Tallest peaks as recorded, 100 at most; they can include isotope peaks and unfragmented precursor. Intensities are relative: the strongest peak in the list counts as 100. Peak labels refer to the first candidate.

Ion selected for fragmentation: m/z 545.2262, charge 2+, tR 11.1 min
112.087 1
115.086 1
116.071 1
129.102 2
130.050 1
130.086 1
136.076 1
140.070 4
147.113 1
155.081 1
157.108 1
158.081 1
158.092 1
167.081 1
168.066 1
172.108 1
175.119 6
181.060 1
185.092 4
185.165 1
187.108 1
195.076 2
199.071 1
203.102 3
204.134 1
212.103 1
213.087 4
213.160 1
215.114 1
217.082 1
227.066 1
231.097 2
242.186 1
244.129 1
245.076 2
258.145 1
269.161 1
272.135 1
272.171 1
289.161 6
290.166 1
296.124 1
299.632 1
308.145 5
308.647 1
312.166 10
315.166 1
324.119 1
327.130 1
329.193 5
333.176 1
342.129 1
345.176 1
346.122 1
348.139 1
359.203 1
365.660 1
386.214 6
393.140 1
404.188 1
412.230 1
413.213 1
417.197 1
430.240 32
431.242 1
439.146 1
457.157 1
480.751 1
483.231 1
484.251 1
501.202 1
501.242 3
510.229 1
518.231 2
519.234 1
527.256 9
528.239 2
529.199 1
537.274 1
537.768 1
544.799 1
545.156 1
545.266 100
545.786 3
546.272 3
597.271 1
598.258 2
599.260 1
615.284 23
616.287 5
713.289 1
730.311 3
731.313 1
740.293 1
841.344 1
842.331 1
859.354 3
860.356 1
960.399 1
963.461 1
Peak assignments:
y1 +R	175.119
y2 +N	289.161
y3 +D	404.188
y4 +N	518.231
y5 +P	615.284
y5^2+	308.145
y6 +D	730.311
y6^2+	365.660
y7 +E	859.354
y8 +T	960.399
b2 +ET	231.097
y1-H2O	157.108
y1-NH3	158.092
y2-NH3	272.135
y4-NH3	501.202
y5-H2O	597.271
y5-NH3	598.258
y5-NH3^2+	299.632
y6-NH3	713.289
y7-H2O	841.344
y7-NH3	842.331
b2-H2O	213.087
b3-H2O	342.129
b4-H2O	457.157
a2	203.102
int. DPN	327.130
int. TED	346.122
imm. R-NH3	112.087
y2 isotope	290.166
y5^2+ isotope	308.647
y4 isotope	519.234
y5-NH3 isotope	599.260
y5 isotope	616.287
y6 isotope	731.313
y7 isotope	860.356
Possible peptides:
  ETEDPNDNR (99%)
Formula: C41H64N14O21
Explained intensity: 27%
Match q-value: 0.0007
Residues the ladder does not order: none

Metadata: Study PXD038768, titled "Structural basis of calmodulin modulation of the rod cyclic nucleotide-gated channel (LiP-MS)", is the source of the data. Taxon: Bos taurus. The sample: material: rod outer segment membranes. Proteolysis: trypsin. Mass spectrometer: Orbitrap Exploris 480. Fragmentation method: HCD.